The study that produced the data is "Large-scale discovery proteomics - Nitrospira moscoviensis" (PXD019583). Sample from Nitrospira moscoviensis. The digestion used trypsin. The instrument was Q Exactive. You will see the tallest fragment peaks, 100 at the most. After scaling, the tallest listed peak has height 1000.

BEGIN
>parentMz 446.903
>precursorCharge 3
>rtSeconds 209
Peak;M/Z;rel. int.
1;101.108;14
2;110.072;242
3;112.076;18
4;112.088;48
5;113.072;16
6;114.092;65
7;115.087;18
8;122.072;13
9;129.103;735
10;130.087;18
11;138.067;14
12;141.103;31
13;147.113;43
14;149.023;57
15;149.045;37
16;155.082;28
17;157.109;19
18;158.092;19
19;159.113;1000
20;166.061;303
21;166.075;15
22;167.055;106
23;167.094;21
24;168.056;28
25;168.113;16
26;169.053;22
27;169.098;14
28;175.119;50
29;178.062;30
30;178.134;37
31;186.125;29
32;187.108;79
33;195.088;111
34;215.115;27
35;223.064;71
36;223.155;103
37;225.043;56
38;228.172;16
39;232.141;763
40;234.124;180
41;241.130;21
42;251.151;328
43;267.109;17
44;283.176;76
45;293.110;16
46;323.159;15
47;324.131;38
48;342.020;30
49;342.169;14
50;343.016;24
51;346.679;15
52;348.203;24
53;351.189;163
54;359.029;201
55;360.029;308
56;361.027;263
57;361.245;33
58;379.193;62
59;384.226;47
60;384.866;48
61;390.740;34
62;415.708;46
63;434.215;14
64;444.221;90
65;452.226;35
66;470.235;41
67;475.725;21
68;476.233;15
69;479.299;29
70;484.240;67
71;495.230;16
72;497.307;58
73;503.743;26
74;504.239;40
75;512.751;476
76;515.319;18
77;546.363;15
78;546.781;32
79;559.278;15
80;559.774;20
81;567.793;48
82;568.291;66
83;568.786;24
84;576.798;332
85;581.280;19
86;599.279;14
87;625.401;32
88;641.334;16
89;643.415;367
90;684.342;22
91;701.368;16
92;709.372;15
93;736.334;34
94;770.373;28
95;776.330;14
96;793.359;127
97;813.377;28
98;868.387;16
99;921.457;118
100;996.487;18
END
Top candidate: SVKGHETRPDGR - 99%
Mods: none
Monoisotopic mass: 1337.6800 Da
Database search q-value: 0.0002
Fragment ions:
K immonium: 101.108
H immonium: 110.072
R-NH3 immonium: 112.088
y1-H2O: 157.109
y1-NH3: 158.092
a2: 159.113
internal GH-CO: 167.094
b2-H2O: 169.098
y1: 175.119
internal KG: 186.125
b2: 187.108
internal GH: 195.088
y2-NH3: 215.115
internal VK: 228.172
y2: 232.141
internal HE: 267.109
internal GHE: 324.131
y9+++: 342.169
y6++: 351.189
y10+++: 384.866
y7++: 415.708
y4: 444.221
internal KGHE: 452.226
internal TRPD: 470.235
y8-NH3++: 475.725
y8++: 484.240
y9-H2O++: 503.743
y9-NH3++: 504.239
y9++: 512.751
y10-H2O++: 567.793
y10-H2O++ M+1: 568.291
y10++: 576.798
y6-NH3: 684.342
y6: 701.368